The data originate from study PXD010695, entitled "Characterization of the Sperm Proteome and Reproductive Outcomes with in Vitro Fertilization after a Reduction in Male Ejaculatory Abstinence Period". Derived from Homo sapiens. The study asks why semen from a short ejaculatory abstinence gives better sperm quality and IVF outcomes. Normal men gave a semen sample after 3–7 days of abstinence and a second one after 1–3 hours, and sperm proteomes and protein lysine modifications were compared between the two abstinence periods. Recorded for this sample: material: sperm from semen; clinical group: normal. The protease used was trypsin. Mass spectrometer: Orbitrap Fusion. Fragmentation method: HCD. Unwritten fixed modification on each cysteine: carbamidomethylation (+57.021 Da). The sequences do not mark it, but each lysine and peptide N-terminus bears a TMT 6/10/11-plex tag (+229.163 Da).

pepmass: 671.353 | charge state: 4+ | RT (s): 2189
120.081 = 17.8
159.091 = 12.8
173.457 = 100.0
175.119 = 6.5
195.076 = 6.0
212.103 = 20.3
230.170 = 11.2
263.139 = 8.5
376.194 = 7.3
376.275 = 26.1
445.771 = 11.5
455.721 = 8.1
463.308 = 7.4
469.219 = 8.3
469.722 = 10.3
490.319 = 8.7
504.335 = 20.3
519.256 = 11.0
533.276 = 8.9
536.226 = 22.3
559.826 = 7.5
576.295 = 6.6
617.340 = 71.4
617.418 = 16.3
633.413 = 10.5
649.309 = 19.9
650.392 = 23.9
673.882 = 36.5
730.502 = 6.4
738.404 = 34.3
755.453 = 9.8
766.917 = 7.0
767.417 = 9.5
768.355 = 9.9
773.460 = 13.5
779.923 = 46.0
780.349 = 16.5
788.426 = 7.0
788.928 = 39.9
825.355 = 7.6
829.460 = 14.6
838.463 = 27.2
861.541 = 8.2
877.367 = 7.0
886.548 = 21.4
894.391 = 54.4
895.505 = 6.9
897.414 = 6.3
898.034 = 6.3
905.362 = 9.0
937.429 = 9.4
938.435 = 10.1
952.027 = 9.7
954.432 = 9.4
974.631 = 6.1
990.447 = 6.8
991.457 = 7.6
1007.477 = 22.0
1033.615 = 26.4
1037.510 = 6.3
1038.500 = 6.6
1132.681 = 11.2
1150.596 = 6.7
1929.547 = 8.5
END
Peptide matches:
* TSN(deam)KIDDIETVINMLCNSR | 95%
Elemental formula: C106[13C]8H194N28[15N]2O39S2; Theoretical neutral mass: 2681.3770 Da; Backbone bonds with an ion: 14 of 18; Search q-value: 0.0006; Protein: Sperm equatorial segment protein 1 (SPESP1, Q6UW49); Taxon: Homo sapiens; Order not shown by the fragments: T1-N3, I5-D6, N17-S18
Ions assigned: y1 175.119, cleaved tag 230.170, y3 376.194, b4^2+ 445.771, b3 533.276, y4 536.226, b6^2+ 559.826, b7^2+ 617.340, y5 649.309, b8^2+ 673.882, b9^2+ 738.404, b10-H2O^2+ 779.923, y6 780.349, b10^2+ 788.928, b11-H2O^2+ 829.460, b11^2+ 838.463, y7-NH3 877.367, y7 894.391, b13^2+ 952.027, y8-NH3 990.447, y8-NH3 isotope 991.457, y8 1007.477